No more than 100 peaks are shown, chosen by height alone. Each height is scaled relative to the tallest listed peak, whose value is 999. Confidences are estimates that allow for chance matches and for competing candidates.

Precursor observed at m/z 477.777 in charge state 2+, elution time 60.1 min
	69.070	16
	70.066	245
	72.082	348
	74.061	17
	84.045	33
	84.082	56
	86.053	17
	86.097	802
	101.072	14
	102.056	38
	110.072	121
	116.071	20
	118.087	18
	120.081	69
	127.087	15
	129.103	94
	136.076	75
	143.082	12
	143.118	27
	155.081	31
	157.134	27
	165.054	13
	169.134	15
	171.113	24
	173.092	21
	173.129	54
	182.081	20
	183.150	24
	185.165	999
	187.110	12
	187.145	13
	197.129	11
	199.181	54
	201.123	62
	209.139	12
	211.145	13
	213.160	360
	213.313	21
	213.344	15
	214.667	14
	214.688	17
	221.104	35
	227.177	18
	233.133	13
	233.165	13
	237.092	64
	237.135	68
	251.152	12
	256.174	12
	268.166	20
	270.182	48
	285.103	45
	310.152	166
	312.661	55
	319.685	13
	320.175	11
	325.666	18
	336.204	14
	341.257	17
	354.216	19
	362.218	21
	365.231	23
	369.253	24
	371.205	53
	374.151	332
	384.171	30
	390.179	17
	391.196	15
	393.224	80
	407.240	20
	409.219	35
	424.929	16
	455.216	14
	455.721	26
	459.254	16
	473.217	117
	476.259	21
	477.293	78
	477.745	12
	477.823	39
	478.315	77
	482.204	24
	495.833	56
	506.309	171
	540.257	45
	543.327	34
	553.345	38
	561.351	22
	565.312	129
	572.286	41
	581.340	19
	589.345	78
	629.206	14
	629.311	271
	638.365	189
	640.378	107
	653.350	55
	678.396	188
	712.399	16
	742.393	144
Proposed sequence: VILGVVHM[+15.9949]A (confidence 99%)
Molecular formula: C43H75N11O11S
Bonds covered: 6 of 8
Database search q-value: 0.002
Protein: V-type proton ATPase 116 kDa subunit a 3 (TCIRG1, Q13488)
Measured neutral mass: 953.539 Da
Residues the ladder does not order: V1-I2, M8-A9
Ions assigned: 72.082 (V immonium) | 86.097 (L/I immonium) | 110.072 (H immonium) | 143.118 (internal LG-CO) | 171.113 (internal LG) | 173.092 (y(2)-CH4SO) | 185.165 (a(2)) | 199.181 (internal IL-CO) | 209.139 (internal VH-CO) | 213.160 (b(2)) | 227.177 (internal IL) | 237.092 (y(2)) | 237.135 (internal VH) | 270.182 (internal LGV) | 285.103 (internal HM[+15.9949]) | 310.152 (y(3)-CH4SO) | 336.204 (internal VVH) | 369.253 (internal LGVV) | 374.151 (y(3)) | 384.171 (internal VHM[+15.9949]) | 393.224 (internal GVVH) | 409.219 (y(4)-CH4SO) | 473.217 (y(4)) | 565.312 (y(6)-CH4SO) | 572.286 (y(5)) | 629.311 (y(6)) | 678.396 (y(7)-CH4SO) | 742.393 (y(7))

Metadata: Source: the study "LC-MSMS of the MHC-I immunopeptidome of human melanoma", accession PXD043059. The sample comes from Homo sapiens. Experimental condition: extract: MHC class I immunoprecipitated peptides. Data were acquired on peptides that had not been treated with a protease. Measurements were performed with orbitrap as the instrument.